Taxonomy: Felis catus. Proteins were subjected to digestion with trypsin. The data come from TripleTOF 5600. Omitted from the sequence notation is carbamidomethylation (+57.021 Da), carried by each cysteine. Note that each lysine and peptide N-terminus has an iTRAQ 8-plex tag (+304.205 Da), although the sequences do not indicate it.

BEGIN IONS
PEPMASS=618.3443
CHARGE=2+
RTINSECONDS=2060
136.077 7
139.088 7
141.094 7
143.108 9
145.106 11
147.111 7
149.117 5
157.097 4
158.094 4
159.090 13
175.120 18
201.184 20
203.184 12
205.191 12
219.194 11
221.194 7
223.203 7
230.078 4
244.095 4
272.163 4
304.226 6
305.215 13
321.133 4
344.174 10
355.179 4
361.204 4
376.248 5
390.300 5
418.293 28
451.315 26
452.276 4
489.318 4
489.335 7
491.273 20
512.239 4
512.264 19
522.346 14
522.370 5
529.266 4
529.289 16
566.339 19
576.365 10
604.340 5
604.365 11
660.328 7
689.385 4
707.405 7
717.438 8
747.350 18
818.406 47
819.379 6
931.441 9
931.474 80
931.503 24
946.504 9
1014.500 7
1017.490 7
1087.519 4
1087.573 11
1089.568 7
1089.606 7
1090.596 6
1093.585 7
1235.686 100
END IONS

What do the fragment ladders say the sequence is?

For the precursor at m/z 618.3443 in charge state 2+, the neutral mass is 1234.674 Da.

y ions read from the C-terminal end; the starting point is water plus a proton (19.018):
y1 175.120: +156.102 = R
y2 361.204: +186.084 = W
y4 529.289: +168.085 = tentatively A + P, order unknown
y5 660.328: +131.039 = M
y6 747.350: +87.022 = S
y7 818.406: +71.056 = A
Step from the last y ion to MH+: 417.28 = L/I with the terminal +304.21

Starting from a proton (1.007), the b series reads from the N-terminus:
b1 418.293: +417.286 = L/I with the terminal +304.21
b2 489.335: +71.042 = A
b3 576.365: +87.030 = S
b4 707.405: +131.040 = M

From these steps alone: LASM(168.085 Da)WR. I and L are not distinguished.

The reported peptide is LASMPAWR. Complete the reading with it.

PA weighs 168.090, for the gap of 168.085.
Peptide mass: 1234.680 Da (calculated).

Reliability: 0.99
Fragment assignments: y1-NH3+ at 158.09 | imm(W) at 159.09 | y1+ at 175.12 | intact tag at 305.22 | y2-NH3+ at 344.17 | internal PAW at 355.18 | y2+ at 361.20 | a1+ at 390.30 | b1+ at 418.29 | b2+ at 489.34 | y4-NH3+ at 512.26 | y4+ at 529.29 | b3+ at 576.37 | y5+ at 660.33 | b4+ at 707.41 | y6+ at 747.35 | y7+ at 818.41 | p+ at 1235.69